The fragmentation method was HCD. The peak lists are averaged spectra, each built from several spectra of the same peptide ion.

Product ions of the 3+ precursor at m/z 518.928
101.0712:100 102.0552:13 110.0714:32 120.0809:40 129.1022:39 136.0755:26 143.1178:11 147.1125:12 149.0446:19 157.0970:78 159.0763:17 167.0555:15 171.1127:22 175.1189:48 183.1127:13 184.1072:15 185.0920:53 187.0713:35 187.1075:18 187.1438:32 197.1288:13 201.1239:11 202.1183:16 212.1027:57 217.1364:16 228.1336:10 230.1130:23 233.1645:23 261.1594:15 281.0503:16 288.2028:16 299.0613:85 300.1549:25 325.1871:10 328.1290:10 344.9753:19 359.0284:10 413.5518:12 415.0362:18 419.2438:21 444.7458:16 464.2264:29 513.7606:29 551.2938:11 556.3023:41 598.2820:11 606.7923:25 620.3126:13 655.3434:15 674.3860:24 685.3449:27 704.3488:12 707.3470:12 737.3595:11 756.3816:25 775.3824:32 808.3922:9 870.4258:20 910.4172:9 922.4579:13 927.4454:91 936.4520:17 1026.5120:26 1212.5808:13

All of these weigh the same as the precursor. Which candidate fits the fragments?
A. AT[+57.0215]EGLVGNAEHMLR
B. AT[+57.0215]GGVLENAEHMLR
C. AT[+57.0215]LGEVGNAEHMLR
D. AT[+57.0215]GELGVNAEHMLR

C fits best. Match counts for b and y ions: 12 for A, 8 for B, 14 for C and 10 for D.

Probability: 99%
Assigned peaks: 102.0552 immonium E, 110.0714 immonium H, 175.1189 y1+, 202.1183 a2+, 212.1027 b2-H2O+, 230.1130 b2+, 288.2028 y2+, 300.1549 internal LGE, 325.1871 b3-H2O+, 419.2438 y3+, 464.2264 y8++, 513.7606 y9++, 556.3023 y4+, 598.2820 y11-NH3++, 606.7923 y11++, 685.3449 b7+, 756.3816 y6+, 870.4258 b9+, 910.4172 y8-NH3+, 927.4454 y8+, 1026.5120 y9+, 1212.5808 y11+